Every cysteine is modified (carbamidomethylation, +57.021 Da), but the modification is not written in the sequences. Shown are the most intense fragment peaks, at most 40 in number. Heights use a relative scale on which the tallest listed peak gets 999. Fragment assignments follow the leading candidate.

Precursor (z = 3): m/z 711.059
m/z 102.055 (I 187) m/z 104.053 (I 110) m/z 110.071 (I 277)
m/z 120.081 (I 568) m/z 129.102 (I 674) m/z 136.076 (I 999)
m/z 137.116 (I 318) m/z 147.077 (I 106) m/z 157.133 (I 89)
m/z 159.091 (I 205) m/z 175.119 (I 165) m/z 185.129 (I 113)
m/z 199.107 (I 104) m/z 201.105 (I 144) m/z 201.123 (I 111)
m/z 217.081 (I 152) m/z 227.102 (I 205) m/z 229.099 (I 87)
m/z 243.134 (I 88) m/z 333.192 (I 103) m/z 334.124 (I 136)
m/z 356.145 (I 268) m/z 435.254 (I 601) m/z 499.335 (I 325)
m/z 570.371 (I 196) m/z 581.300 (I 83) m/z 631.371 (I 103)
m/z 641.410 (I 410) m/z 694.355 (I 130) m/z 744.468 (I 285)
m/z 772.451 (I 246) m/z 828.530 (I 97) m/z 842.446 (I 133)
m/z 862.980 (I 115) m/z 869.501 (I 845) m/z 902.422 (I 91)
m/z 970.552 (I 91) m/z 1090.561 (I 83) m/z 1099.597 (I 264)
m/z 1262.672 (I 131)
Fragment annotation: 102.055 immonium E | 104.053 immonium M | 120.081 immonium F | 136.076 immonium Y | 175.119 y1 | 199.107 PE-CO internal | 201.105 PM-CO internal | 227.102 PE internal | 229.099 PM internal | 243.134 LE internal | 356.145 PEE internal | 435.254 y8(2+) | 499.335 y4 | 570.371 y5 | 581.300 y10(2+) | 631.371 b5 | 641.410 y6 | 694.355 y12(2+) | 744.468 b6 | 772.451 y7 | 869.501 y8 | 970.552 b8 | 1099.597 b9 | 1262.672 b10
Best candidate: KLELFLPEEYPMAAPKVR 99%
Modified residues: none; Molecular formula: C100H159N23O26S; Cleavages seen: 10 of 17; Protein: Ubiquitin-conjugating enzyme E2 N (UBE2N, P61088); Taxon: Homo sapiens

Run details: Sample: Homo sapiens. Recorded for this sample: material: cell lysate; method: SILAC, Q Exactive; silac pair: MCF-10A vs MCF-7. Precursors were fragmented using HCD.